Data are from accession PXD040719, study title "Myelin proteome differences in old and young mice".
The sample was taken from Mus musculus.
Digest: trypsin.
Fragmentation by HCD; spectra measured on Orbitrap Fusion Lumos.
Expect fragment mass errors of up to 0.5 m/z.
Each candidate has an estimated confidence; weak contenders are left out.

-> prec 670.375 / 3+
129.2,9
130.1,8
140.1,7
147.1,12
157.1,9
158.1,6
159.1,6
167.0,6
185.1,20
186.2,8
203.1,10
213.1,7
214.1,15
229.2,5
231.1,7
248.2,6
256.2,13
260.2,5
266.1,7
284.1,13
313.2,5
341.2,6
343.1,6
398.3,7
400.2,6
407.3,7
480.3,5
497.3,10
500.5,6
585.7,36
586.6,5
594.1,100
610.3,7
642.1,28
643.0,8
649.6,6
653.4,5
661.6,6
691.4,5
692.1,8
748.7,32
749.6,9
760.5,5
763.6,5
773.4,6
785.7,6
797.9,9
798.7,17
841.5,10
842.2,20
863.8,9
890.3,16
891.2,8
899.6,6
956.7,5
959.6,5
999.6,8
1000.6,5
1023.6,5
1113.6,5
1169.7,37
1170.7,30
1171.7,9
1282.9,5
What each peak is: y1-H2O (129.2) | y1 (147.1) | a2 (203.1) | b2-H2O (213.1) | b2-NH3 (214.1) | b2 (231.1) | y2 (260.2) | y3 (407.3) | y8^2 (480.3) | y10^2 (585.7) | y16^3 (594.1) | b6-H2O (610.3) | y11^2 (642.1) | y12^2 (691.4) | y13^2 (748.7) | y14^2 (797.9) | y15^2 (841.5) | y16^2 (890.3) | y8 (959.6) | y10 (1169.7) | y10 13C (1170.7) | y11 (1282.9)
Shortlist:
- ETPSVNVIPLPRPSDFIK, 99%
Modifications: none | Theoretical neutral mass: 2008.0993 Da | Bonds covered: 11 of 17 | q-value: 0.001 | Protein: Mast cell protease 4 (Mcpt4, P21812) | Neutral mass: 2008.103 Da